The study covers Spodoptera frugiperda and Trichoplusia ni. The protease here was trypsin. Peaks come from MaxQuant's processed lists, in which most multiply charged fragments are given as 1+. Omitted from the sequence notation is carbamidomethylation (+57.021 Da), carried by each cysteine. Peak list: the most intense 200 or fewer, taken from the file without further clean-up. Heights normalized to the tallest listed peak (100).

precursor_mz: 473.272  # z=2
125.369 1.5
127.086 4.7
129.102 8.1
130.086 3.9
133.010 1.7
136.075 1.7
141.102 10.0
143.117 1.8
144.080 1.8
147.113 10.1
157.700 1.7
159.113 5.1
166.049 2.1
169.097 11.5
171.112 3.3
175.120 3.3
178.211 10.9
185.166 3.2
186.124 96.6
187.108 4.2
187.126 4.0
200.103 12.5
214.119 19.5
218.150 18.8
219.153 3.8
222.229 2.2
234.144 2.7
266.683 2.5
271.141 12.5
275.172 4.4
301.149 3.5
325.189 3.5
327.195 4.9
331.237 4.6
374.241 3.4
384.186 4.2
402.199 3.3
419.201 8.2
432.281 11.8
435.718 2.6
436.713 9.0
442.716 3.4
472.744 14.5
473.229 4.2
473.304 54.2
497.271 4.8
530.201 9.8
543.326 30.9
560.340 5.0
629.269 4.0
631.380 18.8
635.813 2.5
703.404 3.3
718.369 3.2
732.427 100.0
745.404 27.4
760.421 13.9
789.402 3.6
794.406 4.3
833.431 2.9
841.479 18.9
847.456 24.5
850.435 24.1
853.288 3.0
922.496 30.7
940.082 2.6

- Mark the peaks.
  y1-H2O	129.102
y1-NH3	130.086
y1	147.113
a2	186.124
a2 isotope	187.126
internal AQ	200.103
b2	214.119
y2	218.150
y2 isotope	219.153
internal TAQ	301.149
y3	331.237
internal TAQT	402.199
y4	432.281
y5	560.340
y6	631.380
y7	732.427

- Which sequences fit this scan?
  NVTAQTLAK (99%)

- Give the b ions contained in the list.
  b2.